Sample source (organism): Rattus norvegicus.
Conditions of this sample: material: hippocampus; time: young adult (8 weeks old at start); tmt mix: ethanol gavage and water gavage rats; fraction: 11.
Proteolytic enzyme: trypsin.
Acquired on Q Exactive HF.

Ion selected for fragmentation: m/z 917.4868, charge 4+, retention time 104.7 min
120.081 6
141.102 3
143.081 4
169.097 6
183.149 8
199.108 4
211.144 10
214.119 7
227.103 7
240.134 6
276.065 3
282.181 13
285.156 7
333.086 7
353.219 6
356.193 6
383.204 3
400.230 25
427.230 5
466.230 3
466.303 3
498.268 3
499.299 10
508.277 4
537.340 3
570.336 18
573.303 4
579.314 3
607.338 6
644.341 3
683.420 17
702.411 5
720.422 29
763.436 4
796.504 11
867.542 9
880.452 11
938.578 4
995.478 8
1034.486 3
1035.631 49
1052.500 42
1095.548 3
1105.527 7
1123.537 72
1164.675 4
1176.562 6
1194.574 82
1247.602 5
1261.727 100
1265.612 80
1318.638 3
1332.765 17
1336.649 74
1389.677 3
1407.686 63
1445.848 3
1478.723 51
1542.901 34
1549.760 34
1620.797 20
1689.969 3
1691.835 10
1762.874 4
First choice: (+304.21)-TNSIC(+57.02)DGAAAAAAAAAAASGFPLAPEPAALLAVPGAR
Match confidence: 99%
Molecular formula: C154[13C]7H261N43[15N]2O50S; Monoisotopic mass: 3665.9160 Da; Matched intensity: 98%; Protein's organism: Rattus norvegicus; Neutral mass: 3665.918 Da
Matched peaks:
- F immonium, 120.081
- internal AP-CO, 141.102
- internal AA, 143.081
- internal AP, 169.097
- internal PL-CO, 183.149
- internal PE-CO, 199.108
- internal PL, 211.144
- internal AAA, 214.119
- internal PE, 227.103
- internal PAA, 240.134
- internal C(+57.02)D, 276.065
- internal PLA, 282.181
- internal AAAA, 285.156
- internal C(+57.02)DG, 333.086
- internal PAAL, 353.219
- y4-NH3, 383.204
- y4, 400.230
- internal PEPAA, 466.230
- internal PAALL, 466.303
- y5, 499.299
- internal PLAPE, 508.277
- internal PAALLA, 537.340
- y6, 570.336
- internal PEPAAL, 579.314
- b3, 607.338
- y7, 683.420
- b4-H2O, 702.411
- b4, 720.422
- y16-NH3²⁺, 763.436
- y8, 796.504
- y9, 867.542
- b5, 880.452
- y10, 938.578
- b6, 995.478
- b7-H2O, 1034.486
- y11, 1035.631
- b7, 1052.500
- a8, 1095.548
- b8-H2O, 1105.527
- b8, 1123.537
- y12, 1164.675
- b9-H2O, 1176.562
- b9, 1194.574
- b10-H2O, 1247.602
- y13, 1261.727
- b10, 1265.612
- b11-H2O, 1318.638
- y14, 1332.765
- b11, 1336.649
- b12-H2O, 1389.677
- b12, 1407.686
- y15, 1445.848
- b13, 1478.723
- y16, 1542.901
- b14, 1549.760
- b15, 1620.797
- y17, 1689.969
- b16, 1691.835
- b17, 1762.874